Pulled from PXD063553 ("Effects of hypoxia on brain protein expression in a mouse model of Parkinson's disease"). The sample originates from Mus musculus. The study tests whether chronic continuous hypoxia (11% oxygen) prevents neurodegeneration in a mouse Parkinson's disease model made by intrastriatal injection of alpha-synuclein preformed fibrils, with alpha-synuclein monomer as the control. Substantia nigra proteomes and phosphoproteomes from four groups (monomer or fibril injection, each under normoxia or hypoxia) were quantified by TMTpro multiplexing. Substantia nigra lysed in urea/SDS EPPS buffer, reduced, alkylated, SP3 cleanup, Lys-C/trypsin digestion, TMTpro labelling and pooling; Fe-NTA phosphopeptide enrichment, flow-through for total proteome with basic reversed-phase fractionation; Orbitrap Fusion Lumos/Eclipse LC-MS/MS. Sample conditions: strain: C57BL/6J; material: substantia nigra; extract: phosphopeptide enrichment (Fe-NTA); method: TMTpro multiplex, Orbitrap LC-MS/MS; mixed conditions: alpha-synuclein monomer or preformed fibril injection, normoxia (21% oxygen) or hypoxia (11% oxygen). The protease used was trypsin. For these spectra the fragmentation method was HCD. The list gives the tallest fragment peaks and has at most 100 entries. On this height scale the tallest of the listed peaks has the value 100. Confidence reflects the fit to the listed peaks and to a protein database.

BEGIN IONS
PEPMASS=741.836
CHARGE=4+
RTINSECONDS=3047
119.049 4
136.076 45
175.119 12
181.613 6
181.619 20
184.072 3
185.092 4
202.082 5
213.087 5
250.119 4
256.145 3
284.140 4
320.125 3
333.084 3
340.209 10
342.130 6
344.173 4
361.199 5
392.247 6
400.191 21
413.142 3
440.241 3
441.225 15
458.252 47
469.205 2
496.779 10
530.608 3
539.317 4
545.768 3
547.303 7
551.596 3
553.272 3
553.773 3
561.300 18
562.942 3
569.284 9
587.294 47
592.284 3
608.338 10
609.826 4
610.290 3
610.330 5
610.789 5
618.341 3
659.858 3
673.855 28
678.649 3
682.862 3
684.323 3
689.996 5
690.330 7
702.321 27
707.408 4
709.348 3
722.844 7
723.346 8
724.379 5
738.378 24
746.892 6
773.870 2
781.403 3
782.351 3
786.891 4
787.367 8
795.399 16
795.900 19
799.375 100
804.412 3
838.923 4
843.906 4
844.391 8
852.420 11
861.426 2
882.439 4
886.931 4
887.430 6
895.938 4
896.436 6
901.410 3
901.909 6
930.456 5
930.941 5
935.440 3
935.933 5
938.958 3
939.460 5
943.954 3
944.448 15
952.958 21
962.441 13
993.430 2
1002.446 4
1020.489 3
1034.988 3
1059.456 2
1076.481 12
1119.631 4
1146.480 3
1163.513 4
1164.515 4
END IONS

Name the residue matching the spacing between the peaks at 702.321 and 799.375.
A gap of 97.054 fits proline (P), residue mass 97.053.

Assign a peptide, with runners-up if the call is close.
* (+304.21)-SFS(+79.97)VEREPQENNSNYPDEPWR, 99%

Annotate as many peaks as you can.
- 799.375: y6
- 587.294: y4
- 458.252: y3
- 136.076: imm Y
- 673.855: b9-H3PO4(2+)
- 702.321: y5
- 738.378: b10-H3PO4(2+)
- 952.958: b14-H3PO4(2+)
- 400.191: y6(2+)
- 795.900: b11-H3PO4(2+) isotope
- 561.300: b7-H3PO4(2+)
- 795.399: b11-H3PO4(2+)
- 441.225: y3-NH3
- 962.441: y7
- 1076.481: y8
- 175.119: y1
- 852.420: b12-H3PO4(2+)
- 496.779: b6-H3PO4(2+)
- 608.338: b3-H3PO4
- 569.284: y4-H2O
- 723.346: b9(2+) isotope
- 787.367: b10(2+)
- 844.391: b11(2+)
- 722.844: b9(2+)
- 896.436: b13-H3PO4(2+) isotope
- 901.909: b12(2+) isotope
- 342.130: internal PDE
- 392.247: b1
- 610.330: b8-H3PO4(2+) isotope
- 202.082: internal NS
- 361.199: y2
- 213.087: internal PD
- 610.789: b7(2+) isotope
- 1164.515: y19-H3PO4(2+)
- 895.938: b13-H3PO4(2+)
- 707.408: b4-H3PO4
- 284.140: internal PW
- 185.092: internal PD-CO
- 609.826: b8-H3PO4(2+)
- 344.173: y2-NH3
- 539.317: b2
- 1163.513: y9
- 440.241: y3-H2O
- 610.290: b7(2+)
- 184.072: internal NS-H2O
- 782.351: y6-NH3
- 901.410: b12(2+)
- 545.768: b6(2+)
- 1146.480: y9-NH3
- 256.145: internal PW-CO
- 993.430: b14-NH3(2+)
- 1059.456: y8-NH3
- 469.205: internal PQEN

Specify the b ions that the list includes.
b1, b2, b6, b7, b9, b10, b11 and b12.

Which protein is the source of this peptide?
RalBP1-associated Eps domain-containing protein 2 (Reps2, Q80XA6), residues 243 to 263.

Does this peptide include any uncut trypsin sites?
1 altogether: after R6.